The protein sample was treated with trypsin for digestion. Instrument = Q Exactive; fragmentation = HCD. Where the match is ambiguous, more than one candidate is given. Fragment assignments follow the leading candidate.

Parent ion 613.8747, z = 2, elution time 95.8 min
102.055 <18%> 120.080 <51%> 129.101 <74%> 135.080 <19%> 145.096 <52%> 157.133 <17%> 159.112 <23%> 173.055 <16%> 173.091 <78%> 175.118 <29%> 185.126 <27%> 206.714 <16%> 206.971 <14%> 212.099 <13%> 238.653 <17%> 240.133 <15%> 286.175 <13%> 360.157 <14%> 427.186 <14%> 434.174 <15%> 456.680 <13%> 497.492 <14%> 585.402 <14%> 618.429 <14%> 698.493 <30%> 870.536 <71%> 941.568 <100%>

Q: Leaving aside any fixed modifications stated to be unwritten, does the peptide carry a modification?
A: No modification to report.

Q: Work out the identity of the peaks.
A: y1 +R (175.118), y5 (585.402), y6 +L (698.493), y8 +GD (870.536), y9 +A (941.568), b2 +TA (173.091), b3 +I (286.175), a2 (145.096), int. AI-CO (157.133), int. GD (173.055), int. AI (185.126)

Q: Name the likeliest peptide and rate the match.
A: TAIAGDLIALIR
Reliability: 99%